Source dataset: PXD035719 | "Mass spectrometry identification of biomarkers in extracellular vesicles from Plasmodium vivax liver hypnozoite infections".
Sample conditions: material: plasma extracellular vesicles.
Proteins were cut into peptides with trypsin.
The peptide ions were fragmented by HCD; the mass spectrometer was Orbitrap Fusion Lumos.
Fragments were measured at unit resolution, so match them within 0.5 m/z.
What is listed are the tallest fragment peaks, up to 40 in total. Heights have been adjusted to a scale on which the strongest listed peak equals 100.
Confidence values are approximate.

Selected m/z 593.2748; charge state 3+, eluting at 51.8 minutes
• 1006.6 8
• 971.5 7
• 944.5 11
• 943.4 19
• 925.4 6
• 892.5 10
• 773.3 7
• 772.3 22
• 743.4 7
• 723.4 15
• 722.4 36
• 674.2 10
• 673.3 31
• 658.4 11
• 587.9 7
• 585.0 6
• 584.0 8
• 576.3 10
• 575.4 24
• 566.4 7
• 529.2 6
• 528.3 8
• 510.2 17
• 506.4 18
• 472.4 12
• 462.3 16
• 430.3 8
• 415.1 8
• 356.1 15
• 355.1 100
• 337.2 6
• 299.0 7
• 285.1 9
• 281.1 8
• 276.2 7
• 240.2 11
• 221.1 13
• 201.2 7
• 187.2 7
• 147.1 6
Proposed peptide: HEQDM[+31.9898]VNGIM[+15.9949]LSVEK [strong, 85%]; anything else [very weak, 15%]
Modified residues: dioxidation on M5 and oxidation on M10
Chemical formula: C72H120N20O28S2
Calculated mass: 1776.8022 Da
Bonds covered: 10 of 14
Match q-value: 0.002
Assignments: y1 = 147.1 | y2 = 276.2 | y4 = 462.3 | y5 = 575.4 | y6 = 722.4 | y8 = 892.5 | y9 = 1006.6 | b4 = 510.2 | b5 = 673.3 | b5 2+ = 337.2 | b6 = 772.3 | b8 = 943.4 | b8 2+ = 472.4 | b8-H2O = 925.4 | y5 isotope = 576.3 | b5 isotope = 674.2 | y6 isotope = 723.4 | b6 isotope = 773.3 | b8 isotope = 944.5